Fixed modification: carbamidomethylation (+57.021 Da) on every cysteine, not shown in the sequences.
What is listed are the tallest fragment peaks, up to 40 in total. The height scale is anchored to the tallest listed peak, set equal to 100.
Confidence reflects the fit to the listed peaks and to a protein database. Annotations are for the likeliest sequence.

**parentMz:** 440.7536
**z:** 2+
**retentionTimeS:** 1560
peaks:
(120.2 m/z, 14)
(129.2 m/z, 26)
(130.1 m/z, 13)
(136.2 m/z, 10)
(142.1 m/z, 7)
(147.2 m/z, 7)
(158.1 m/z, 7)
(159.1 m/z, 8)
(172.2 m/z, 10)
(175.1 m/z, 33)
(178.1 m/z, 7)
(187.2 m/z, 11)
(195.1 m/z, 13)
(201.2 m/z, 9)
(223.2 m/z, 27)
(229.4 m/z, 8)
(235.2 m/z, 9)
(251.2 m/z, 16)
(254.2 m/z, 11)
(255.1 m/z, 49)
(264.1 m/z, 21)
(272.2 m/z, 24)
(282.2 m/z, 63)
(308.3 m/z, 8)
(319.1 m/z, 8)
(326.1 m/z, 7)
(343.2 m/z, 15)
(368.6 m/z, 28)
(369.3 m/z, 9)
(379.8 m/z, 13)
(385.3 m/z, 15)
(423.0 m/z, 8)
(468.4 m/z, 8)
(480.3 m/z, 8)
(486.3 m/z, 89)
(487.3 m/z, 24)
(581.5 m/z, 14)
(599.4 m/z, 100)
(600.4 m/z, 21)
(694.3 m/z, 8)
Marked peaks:
158.1	y1-NH3
175.1	y1
254.2	a3 or y2-H2O
255.1	y2-NH3
264.1	b3-H2O
272.2	y2
282.2	b3
385.3	y3
468.4	y4-H2O
486.3	y4
487.3	y4 isotope
599.4	y5
600.4	y5 isotope
Proposed peptide: SGHLTLPR, confident
Elemental formula: C38H65N13O11
Calculated mass: 879.4926 Da
Error: -0.0 ppm
Order taken from the database: S1-H3

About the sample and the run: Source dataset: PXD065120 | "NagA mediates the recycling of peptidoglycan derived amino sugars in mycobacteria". The sample originates from Mycolicibacterium smegmatis. Sample details: material: whole cells; medium: Middlebrook 7H9; time: mid-exponential phase (OD600 0.8); genotype: wild type. Digestion protease: trypsin. Instrument: Orbitrap Fusion. Fragment m/z values are accurate only to about 0.5.